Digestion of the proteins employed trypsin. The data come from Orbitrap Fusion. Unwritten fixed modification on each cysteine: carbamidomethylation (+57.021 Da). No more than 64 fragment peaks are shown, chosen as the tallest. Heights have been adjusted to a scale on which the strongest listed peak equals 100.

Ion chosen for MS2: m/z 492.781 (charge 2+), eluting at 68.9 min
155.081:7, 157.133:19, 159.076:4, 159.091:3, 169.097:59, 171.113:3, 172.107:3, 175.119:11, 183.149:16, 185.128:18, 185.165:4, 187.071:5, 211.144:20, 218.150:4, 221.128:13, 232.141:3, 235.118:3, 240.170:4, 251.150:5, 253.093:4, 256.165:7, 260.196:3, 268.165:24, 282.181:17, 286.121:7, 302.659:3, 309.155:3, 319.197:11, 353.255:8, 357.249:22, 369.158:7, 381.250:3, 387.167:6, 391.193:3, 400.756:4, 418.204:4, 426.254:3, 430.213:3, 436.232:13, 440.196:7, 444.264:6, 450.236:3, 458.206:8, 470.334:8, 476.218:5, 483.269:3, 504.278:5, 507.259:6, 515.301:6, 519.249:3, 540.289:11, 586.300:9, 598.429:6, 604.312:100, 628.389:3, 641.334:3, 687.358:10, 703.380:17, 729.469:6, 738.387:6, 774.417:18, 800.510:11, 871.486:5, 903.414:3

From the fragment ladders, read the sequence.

The neutral mass of the precursor (m/z 492.781, 2+) is 983.547 Da.

Start at 19.018 (water plus a proton) and follow the y series from the C-terminus:
y2 218.150: +199.132 = a gap that may be A + K (this step gives no order)
y3 319.197: +101.047 = T
y4 450.236: +131.039 = M
y5 507.259: +57.023 = G
y6 604.312: +97.053 = P
y7 703.380: +99.068 = V
y8 774.417: +71.037 = A
MH+ - last y ion: 210.14 = a gap that may be L/I + P (this step gives no order)

b series, N-terminal end first, starting from the mass of a proton (1.007):
b2 211.144: +210.137 = a gap that may be L/I + P (this step gives no order)
b3 282.181: +71.037 = A
b4 381.250: +99.069 = V

So far the sequence reads <gap 210.137>AVPGMT<gap 199.132>, with masses in place of the unread parts.

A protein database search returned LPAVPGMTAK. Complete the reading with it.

210.137 = LP (calculated 210.137)
199.132 = AK (calculated 199.132)
Its calculated mass is 983.547 Da, and the precursor gives 983.547.

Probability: 99%
Identified fragments: {"y(6)": 604.312, "internal PAV": 268.165, "b(2)": 211.144, "y(8)": 774.417, "b(3)": 282.181, "y(7)": 703.380, "a(2)": 183.149, "y(3)": 319.197, "y(6)-H2O": 586.300, "internal PGMTA": 458.206, "a(4)": 353.255, "internal PGM": 286.121, "internal PGMT": 387.167, "y(5)": 507.259, "y(2)": 218.150, "y(4)": 450.236, "b(4)": 381.250, "y(6)++": 302.659}